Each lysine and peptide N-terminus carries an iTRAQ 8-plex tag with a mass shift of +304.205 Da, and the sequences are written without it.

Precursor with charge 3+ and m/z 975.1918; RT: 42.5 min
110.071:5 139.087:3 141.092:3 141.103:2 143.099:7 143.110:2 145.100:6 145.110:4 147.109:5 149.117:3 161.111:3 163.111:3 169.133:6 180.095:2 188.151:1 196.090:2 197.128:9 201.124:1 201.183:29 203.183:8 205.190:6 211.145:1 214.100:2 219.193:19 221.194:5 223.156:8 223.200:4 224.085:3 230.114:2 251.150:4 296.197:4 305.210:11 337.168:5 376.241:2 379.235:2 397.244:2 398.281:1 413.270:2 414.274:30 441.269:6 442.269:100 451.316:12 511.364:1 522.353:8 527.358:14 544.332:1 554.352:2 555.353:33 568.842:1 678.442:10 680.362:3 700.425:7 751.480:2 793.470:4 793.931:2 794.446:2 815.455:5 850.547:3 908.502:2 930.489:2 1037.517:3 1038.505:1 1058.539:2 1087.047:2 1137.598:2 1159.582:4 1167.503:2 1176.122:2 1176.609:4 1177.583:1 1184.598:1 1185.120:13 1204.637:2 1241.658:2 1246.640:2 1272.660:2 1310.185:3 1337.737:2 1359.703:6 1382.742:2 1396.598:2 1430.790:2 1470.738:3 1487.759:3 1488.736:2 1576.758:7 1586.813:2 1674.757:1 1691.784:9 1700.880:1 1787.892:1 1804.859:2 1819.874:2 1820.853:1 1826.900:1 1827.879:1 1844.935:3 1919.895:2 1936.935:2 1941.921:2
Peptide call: HIPVVTQGSNVQSLTQDDGVAK with a sodium ion in place of a proton (+21.982 Da); the site is not settled
Confidence: probable
Precursor neutral mass: 2922.554 Da
Assignments:
110.071: immonium H
169.133: internal-PV-CO
197.128: internal-PV
201.124: internal-VT
211.145: internal-IP
230.114: internal-TQ
296.197: internal-PVV
305.210: cleaved tag
376.241: b4²⁺
397.244: y5²⁺
414.274: a1
442.269: b1
451.316: y1
522.353: y2
527.358: a2
555.353: b2
568.842: b8²⁺
678.442: y4
680.362: y10²⁺
751.480: b4
793.470: y5
793.931: y12²⁺
850.547: b5
930.489: y6
1037.517: y17²⁺
1058.539: y7
1087.047: y18²⁺
1159.582: y8
1176.122: y20-H2O²⁺
1176.609: y20-NH3²⁺
1185.120: y20²⁺
1241.658: y21²⁺
1272.660: y9
1337.737: b10
1359.703: y10
1470.738: y11-NH3
1487.759: y11
1586.813: y12
1700.880: y13
1787.892: y14
1826.900: y15-H2O
1827.879: y15-NH3
1844.935: y15

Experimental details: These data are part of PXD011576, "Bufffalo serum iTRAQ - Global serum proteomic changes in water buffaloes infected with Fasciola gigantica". Organism(s): Bos taurus. Experimental condition: material: serum; extract: abundant protein depletion (ProteoMiner), tryptic peptides. The proteins were cleaved with trypsin. Fragmentation by HCD; spectra measured on LTQ Orbitrap.